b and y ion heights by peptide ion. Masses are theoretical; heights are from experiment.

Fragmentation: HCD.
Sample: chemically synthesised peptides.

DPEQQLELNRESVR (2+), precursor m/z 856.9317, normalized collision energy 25
175.12 (1%) (y1)
686.37 (3%) (y11^2)
750.89 (1%) (y12^2)
799.42 (100%) (y13^2)

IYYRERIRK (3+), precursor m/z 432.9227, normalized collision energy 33
147.11 (14%) (y1)
277.15 (14%) (b2)
286.70 (23%) (y4^2)
351.22 (5%) (y5^2)
416.30 (14%) (y3)
441.24 (23%) (b6^2)
497.78 (5%) (b7^2)
510.81 (45%) (y7^2)
592.34 (100%) (y8^2)
596.32 (5%) (b4)
725.36 (5%) (b5)

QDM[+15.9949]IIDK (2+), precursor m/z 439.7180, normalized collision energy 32
147.11 (60%) (y1)
244.09 (4%) (b2)
262.14 (100%) (y2)
318.18 (2%) (y5^2)
375.22 (55%) (y3)
391.13 (7%) (b3)
488.31 (24%) (y4)
504.21 (3%) (b4)
635.34 (8%) (y5)
732.32 (2%) (b6)
750.37 (9%) (y6)

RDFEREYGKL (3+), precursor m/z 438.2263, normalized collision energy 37
132.10 (64%) (y1)
260.20 (6%) (y2)
272.14 (49%) (b2)
317.22 (3%) (y3)
352.68 (62%) (b5^2)
417.20 (70%) (b6^2)
419.20 (27%) (b3)
480.28 (2%) (y4)
498.73 (30%) (b7^2)
527.24 (100%) (b8^2)
548.25 (56%) (b4)
591.29 (55%) (b9^2)
704.35 (3%) (b5)
833.39 (2%) (b6)
996.45 (2%) (b7)
1053.47 (4%) (b8)

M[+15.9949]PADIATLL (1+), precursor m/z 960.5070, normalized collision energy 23
245.10 (4%) (b2)
316.13 (6%) (b3)
417.27 (2%) (y4)
431.16 (18%) (b4)
530.35 (2%) (y5)
544.24 (47%) (b5)
615.28 (54%) (b6)
645.38 (2%) (y6)
716.33 (50%) (b7)
813.47 (1%) (y8)
829.41 (100%) (b8)

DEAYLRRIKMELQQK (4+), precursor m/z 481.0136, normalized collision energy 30
147.11 (14%) (y1)
245.08 (17%) (b2)
275.17 (2%) (y2)
403.23 (2%) (y3)
516.31 (7%) (y4)
535.98 (7%) (y12^3)
549.63 (2%) (b13^3)
559.66 (100%) (y13^3)
573.32 (5%) (b9^2)
592.31 (5%) (b14^3)
602.67 (17%) (y14^3)
703.37 (7%) (b11^2)
759.91 (5%) (b12^2)
823.94 (5%) (b13^2)

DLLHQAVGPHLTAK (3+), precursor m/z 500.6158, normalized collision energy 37
147.11 (70%) (y1)
218.15 (37%) (y2)
229.12 (100%) (b2)
240.13 (2%) (b4^2)
285.17 (20%) (y5^2)
304.16 (2%) (b5^2)
319.20 (61%) (y3)
333.70 (30%) (y6^2)
339.68 (4%) (b6^2)
342.20 (6%) (b3)
362.21 (37%) (y7^2)
411.75 (10%) (y8^2)
417.73 (5%) (b8^2)
432.28 (57%) (y4)
447.26 (7%) (y9^2)
466.25 (2%) (b9^2)
479.26 (41%) (b4)
511.29 (5%) (y10^2)
534.78 (56%) (b10^2)
569.34 (44%) (y5)
579.82 (35%) (y11^2)
591.32 (14%) (b11^2)
607.32 (53%) (b5)
636.36 (4%) (y12^2)
641.85 (4%) (b12^2)
666.39 (30%) (y6)
677.37 (7%) (b13^2)
678.36 (59%) (b6)
723.41 (68%) (y7)
777.43 (15%) (b7)
822.48 (24%) (y8)
834.45 (34%) (b8)
893.52 (38%) (y9)
931.50 (3%) (b9)
1021.58 (16%) (y10)
1068.56 (3%) (b10)

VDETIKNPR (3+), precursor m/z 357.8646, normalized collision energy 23
215.10 (3%) (b2)
272.17 (4%) (y2)
364.72 (8%) (y6^2)
386.21 (7%) (y3)
429.25 (13%) (y7^2)
486.76 (100%) (y8^2)
514.31 (8%) (y4)
627.39 (5%) (y5)
728.44 (5%) (y6)

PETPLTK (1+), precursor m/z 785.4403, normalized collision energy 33
147.11 (3%) (y1)
227.10 (23%) (b2)
248.16 (37%) (y2)
328.15 (36%) (b3)
361.24 (9%) (y3)
425.20 (2%) (b4)
458.30 (100%) (y4)
538.29 (9%) (b5)
559.34 (28%) (y5)
639.33 (6%) (b6)
688.39 (4%) (y6)

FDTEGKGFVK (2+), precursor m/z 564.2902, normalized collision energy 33
147.11 (100%) (y1)
246.18 (18%) (y2)
263.10 (63%) (b2)
364.15 (15%) (b3)
433.24 (21%) (y8^2)
450.27 (36%) (y4)
490.76 (15%) (y9^2)
493.19 (11%) (b4)
578.37 (10%) (y5)
635.39 (53%) (y6)
678.31 (12%) (b6)
735.33 (24%) (b7)
764.43 (31%) (y7)
865.48 (47%) (y8)
882.40 (18%) (b8)
980.50 (33%) (y9)
981.47 (21%) (b9)